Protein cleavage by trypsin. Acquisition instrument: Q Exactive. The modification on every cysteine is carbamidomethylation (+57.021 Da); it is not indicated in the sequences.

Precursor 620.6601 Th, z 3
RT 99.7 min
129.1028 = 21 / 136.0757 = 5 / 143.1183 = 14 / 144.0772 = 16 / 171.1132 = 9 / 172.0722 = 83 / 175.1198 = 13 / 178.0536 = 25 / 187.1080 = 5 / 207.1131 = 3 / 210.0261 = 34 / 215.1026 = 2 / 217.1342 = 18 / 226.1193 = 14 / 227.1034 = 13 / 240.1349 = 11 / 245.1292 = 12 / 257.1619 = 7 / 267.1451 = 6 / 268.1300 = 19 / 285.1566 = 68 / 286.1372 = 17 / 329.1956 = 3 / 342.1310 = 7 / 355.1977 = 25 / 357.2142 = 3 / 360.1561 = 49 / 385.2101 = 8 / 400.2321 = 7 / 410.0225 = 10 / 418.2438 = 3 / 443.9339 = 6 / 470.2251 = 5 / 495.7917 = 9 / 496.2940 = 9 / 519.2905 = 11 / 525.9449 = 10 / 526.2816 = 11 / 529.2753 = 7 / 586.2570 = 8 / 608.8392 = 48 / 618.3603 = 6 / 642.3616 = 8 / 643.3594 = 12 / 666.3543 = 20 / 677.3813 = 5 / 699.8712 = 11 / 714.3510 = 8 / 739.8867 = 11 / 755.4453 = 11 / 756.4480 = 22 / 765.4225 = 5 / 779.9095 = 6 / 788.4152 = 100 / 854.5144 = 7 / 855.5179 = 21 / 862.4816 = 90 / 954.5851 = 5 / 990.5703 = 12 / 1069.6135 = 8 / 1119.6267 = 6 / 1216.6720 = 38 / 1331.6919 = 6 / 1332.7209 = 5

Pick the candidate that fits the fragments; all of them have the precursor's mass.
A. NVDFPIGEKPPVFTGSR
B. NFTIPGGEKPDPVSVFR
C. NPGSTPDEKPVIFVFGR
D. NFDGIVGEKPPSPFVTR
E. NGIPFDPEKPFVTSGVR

Best fit: E

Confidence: 0.99
Ion assignments:
175.1198 → y1
418.2438 → y4
519.2905 → y5
618.3603 → y6
765.4225 → y7
862.4816 → y8
990.5703 → y9
495.7917 → y9++
1119.6267 → y10
1216.6720 → y11
608.8392 → y11++
1331.6919 → y12
666.3543 → y12++
739.8867 → y13++
788.4152 → y14++
525.9449 → y14+++
172.0722 → b2
285.1566 → b3
529.2753 → b5
400.2321 → y4-H2O
267.1451 → b3-H2O
268.1300 → b3-NH3
144.0772 → a2
257.1619 → a3
143.1183 → internal GI-CO
171.1132 → internal GI
217.1342 → internal PF-CO
227.1034 → internal PE
245.1292 → internal PF
342.1310 → internal DPE
355.1977 → internal PEK
360.1561 → internal PFD
470.2251 → internal DPEK
586.2570 → internal PFDPE
714.3510 → internal PFDPEK
496.2940 → y9++ M+1
526.2816 → y14+++ M+1